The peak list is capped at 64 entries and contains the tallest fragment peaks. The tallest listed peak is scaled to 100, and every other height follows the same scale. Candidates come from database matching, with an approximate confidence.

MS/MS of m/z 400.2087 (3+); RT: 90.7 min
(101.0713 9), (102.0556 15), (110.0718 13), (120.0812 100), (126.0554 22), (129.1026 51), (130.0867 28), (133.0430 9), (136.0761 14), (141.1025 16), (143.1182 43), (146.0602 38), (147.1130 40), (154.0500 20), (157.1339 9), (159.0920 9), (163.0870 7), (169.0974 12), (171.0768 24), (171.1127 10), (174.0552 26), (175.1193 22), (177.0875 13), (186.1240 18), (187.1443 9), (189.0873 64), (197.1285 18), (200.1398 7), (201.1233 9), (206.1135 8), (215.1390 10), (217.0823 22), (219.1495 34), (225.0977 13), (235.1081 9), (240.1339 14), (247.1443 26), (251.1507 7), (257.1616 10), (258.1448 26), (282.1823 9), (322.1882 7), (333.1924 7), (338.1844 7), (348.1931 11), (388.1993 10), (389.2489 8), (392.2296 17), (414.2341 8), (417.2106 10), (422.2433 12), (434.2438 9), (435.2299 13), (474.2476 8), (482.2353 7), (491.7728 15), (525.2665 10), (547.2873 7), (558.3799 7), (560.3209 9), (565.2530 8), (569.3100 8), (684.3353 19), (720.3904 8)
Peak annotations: 120.0812 is imm F | 189.0873 is a2 | 129.1026 is y1-18 | 147.1130 is y1 | 130.0867 is y1-17 | 258.1448 is b4^2 | 217.0823 is b2 | 684.3353 is y5 | 491.7728 is y7^2 | 102.0556 is imm E | 435.2299 is y6^2 | 422.2433 is y3 | 257.1616 is y2-18 | 101.0713 is imm Q | 569.3100 is y4 | 414.2341 is int. LK(cam)D | 547.2873 is y8-18^2
Peptide call: SELK(cam)DFFQK (prob. 85%); or another sequence or form (prob. 15%)
Mods: carbamidomethylation on K4 | Molecular formula: C55H83N13O17 | Calculated monoisotopic mass: 1197.6030 Da | Error: +1.1 ppm | Explained intensity: 41% | Measured neutral mass: 1197.604 Da | Residues the ladder does not order: S1-E2, F7-Q8

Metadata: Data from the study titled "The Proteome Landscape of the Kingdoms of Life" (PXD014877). Sample conditions: organism: Gallus gallus; fraction: high-pH fraction 7. Proteins were proteolysed with trypsin. MS2 spectra: HCD, acquired on Q Exactive.